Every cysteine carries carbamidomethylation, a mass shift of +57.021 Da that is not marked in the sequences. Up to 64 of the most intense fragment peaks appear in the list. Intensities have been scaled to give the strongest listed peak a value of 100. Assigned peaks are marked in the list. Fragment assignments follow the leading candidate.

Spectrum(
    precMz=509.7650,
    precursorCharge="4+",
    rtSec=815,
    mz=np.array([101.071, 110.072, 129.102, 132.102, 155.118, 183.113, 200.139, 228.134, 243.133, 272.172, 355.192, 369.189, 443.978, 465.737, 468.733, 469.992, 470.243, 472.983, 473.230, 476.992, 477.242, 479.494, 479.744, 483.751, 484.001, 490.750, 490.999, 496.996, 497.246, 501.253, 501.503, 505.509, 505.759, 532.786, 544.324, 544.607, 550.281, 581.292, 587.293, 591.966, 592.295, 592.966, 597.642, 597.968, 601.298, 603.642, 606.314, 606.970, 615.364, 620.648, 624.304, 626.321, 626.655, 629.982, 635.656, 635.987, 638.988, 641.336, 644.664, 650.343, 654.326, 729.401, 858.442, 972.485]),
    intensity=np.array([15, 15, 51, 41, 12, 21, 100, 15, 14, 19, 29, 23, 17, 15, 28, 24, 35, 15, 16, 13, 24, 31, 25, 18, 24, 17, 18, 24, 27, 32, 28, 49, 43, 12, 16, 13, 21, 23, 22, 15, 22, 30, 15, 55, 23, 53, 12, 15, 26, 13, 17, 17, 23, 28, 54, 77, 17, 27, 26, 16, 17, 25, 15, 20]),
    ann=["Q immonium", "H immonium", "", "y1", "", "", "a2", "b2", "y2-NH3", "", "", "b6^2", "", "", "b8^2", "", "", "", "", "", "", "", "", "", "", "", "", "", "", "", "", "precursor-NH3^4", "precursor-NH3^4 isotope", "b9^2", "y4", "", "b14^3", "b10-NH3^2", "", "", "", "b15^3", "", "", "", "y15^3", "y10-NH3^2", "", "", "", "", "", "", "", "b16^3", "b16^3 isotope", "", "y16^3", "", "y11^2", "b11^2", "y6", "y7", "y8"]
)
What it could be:
* NLERSHAQKNENARQQL (very strong)
Mods: none | Formula: C82H138N32O29 | Theoretical neutral mass: 2035.0307 Da | Explained intensity: 46% | Bonds covered: 11 of 16 | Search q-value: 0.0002 | Organism: Homo sapiens

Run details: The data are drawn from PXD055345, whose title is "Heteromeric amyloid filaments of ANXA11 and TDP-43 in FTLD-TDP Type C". Sample source (organism): Homo sapiens. Conditions of this sample: material: prefrontal cortex, sarkosyl-insoluble filament extract; clinical group: FTLD-TDP type C; extract: sarkosyl-insoluble, chymotrypsin digest; fraction: 1. Protein digestion was performed with chymotrypsin. These are HCD spectra acquired on Q Exactive Plus.